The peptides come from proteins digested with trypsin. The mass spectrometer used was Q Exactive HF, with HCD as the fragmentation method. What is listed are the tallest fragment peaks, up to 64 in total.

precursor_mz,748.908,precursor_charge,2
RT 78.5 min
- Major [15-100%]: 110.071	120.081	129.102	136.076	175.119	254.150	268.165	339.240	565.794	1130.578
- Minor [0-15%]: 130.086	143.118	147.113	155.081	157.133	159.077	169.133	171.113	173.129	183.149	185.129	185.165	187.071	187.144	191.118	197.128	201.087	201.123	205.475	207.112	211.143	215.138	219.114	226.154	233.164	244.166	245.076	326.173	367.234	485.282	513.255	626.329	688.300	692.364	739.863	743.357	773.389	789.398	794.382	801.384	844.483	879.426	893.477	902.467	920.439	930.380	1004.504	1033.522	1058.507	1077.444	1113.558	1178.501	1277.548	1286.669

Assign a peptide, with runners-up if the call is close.
IPGVPIMYISNHR (very strong)

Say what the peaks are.
imm H (110.071) | imm Y (136.076) | int. PG (155.081) | int. VP-CO (169.133) | int. IS-CO (173.129) | y1 (175.119) | a2 (183.149) | int. VP (197.128) | int. IS (201.123) | b2 (211.143) | int. PGV (254.150) | b3 (268.165) | a4 (339.240) | b4 (367.234) | y4 (513.255) | y9²⁺ (565.794) | y12²⁺ (692.364) | y6 (789.398) | y7 (920.439) | y8 (1033.522) | y9-NH3 (1113.558) | y9 (1130.578) | y11 (1286.669)

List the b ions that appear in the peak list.
b2, b3 and b4.